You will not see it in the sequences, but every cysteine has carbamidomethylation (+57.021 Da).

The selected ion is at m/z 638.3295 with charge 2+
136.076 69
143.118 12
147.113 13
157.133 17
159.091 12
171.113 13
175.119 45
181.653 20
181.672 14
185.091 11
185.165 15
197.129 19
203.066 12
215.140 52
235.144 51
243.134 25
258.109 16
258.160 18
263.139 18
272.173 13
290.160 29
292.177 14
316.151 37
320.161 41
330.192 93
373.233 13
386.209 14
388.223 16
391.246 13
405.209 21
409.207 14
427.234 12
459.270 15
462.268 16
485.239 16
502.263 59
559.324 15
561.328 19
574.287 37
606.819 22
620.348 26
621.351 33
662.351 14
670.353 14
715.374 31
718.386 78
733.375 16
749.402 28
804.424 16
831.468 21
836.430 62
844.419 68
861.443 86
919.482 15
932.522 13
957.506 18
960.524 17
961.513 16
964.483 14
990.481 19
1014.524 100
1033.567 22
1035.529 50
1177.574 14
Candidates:
* SDLVGAATSVAER 99%
Mods: none | Formula: C52H90N16O21 | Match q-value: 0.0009 | Protein match: Probable fatty-acid-CoA ligase FadD36 (Fatty-acid-CoA synthetase) (Fatty-acid-CoA synthase) (fadD36, O05295)
Fragment annotation: 175.12 y(1) | 662.35 y(6) | 733.38 y(7) | 804.42 y(8) | 861.44 y(9) | 960.52 y(10) | 203.07 b(2) | 316.15 b(3) | 715.37 b(8) | 844.42 y(9)-NH3
Likely co-fragmented peptide: VYGIENVPTER (2+), giving 263.14 b(2) | 320.16 b(3) | 405.21 y(3) | 502.26 y(4) | 957.51 y(8) | 1014.52 y(9)

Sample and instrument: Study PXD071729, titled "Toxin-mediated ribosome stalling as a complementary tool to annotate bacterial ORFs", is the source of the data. Taxon: Mycobacterium tuberculosis H37Rv. Digest: trypsin. Measurements were performed with Orbitrap Eclipse as the instrument.